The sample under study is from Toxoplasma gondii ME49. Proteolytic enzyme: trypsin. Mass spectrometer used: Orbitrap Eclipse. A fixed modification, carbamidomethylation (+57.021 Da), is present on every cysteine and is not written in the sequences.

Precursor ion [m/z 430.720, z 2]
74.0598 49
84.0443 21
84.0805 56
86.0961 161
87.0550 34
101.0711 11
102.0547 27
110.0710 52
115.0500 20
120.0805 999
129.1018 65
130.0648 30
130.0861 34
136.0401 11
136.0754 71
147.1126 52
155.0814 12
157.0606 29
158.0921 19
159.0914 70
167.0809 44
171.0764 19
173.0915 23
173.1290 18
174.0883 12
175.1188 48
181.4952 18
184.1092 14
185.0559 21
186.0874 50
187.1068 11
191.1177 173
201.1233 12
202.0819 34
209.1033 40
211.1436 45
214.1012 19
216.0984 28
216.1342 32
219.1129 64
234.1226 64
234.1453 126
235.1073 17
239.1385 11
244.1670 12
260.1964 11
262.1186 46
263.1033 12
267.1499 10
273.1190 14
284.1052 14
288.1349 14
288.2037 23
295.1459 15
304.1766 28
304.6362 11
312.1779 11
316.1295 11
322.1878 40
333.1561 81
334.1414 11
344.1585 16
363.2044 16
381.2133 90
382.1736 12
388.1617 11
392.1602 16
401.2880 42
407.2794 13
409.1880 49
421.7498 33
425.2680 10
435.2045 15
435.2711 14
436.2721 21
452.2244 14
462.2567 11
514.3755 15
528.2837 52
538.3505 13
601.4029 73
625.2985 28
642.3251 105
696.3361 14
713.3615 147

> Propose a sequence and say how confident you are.
FANFFSK
Confidence: firm

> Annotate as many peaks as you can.
147.1126: y_1, 234.1453: y_2, 381.2133: y_3, 528.2837: y_4, 642.3251: y_5, 713.3615: y_6, 219.1129: b_2, 333.1561: b_3, 129.1018: y_1-H2O, 130.0861: y_1-NH3, 216.1342: y_2-H2O, 363.2044: y_3-H2O, 625.2985: y_5-NH3, 696.3361: y_6-NH3, 316.1295: b_3-NH3, 191.1177: a_2, 158.0921: internal AN-CO, 186.0874: internal AN, 234.1226: internal NF-CO, 235.1073: internal FS, 262.1186: internal NF, 267.1499: internal FF-CO, 295.1459: internal FF, 382.1736: internal FFS, 409.1880: internal NFF, 84.0805: immonium K-NH3, 87.0550: immonium N, 120.0805: immonium F